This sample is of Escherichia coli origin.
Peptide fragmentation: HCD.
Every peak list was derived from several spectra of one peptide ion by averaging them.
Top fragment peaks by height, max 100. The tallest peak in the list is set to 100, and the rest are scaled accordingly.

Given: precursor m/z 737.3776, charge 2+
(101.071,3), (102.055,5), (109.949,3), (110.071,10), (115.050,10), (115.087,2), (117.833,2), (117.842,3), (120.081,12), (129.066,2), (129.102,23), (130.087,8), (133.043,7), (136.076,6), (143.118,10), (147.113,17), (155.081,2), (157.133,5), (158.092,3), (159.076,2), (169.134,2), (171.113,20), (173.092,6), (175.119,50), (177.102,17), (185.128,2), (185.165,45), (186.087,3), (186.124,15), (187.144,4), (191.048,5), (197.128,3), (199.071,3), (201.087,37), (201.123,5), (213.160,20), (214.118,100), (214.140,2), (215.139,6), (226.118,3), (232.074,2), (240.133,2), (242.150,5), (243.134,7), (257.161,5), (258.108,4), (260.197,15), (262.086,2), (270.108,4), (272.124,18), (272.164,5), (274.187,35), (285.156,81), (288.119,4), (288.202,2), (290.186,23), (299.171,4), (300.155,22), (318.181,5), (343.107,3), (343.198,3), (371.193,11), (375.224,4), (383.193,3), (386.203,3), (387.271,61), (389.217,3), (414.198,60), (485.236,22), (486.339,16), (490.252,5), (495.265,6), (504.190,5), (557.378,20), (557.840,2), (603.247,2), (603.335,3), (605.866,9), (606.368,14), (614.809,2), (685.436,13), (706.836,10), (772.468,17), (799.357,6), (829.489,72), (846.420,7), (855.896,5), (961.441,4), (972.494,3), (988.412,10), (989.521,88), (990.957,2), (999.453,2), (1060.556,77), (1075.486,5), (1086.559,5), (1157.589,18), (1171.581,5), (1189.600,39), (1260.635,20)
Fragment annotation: 175.119 = y1+, 274.187 = y2+, 387.271 = y3+, 486.339 = y4+, 557.378 = y5+, 685.436 = y6+, 772.468 = y7+, 829.489 = y8+, 989.521 = y9+, 495.265 = y9++, 1060.556 = y10+, 1189.600 = y11+, 1260.635 = y12+, 115.050 = b1+, 214.118 = b2+, 285.156 = b3+, 414.198 = b4+, 485.236 = b5+, 988.412 = b10+, 158.092 = y1-NH3+, 972.494 = y9-NH3+, 1171.581 = y11-H2O+, 186.124 = a2+, 257.161 = a3+, 386.203 = a4+, 143.118 = internal VA-CO, 171.113 = internal VA, 173.092 = internal AE-CO, 185.165 = internal VI-CO, 201.087 = internal AE, 213.160 = internal VI, 232.074 = internal AC[Carbamidomethyl], 272.124 = internal AEA, 299.171 = internal QAV, 300.155 = internal VAE, 371.193 = internal VAEA, 101.071 = Imm-Q, 102.055 = Imm-E, 133.043 = Imm-C(cam)
Possible sequences:
- [Carbamyl]-AVAEAC[Carbamidomethyl]GSQAVIVR	firm, 99%
Molecular formula: C60H104N20O21S
Theoretical neutral mass: 1472.7406 Da
Explained intensity: 75%
Backbone bonds with an ion: 13 of 13
Source protein: Phosphoenolpyruvate-protein phosphotransferase (ptsI, P08839)
Species: Escherichia coli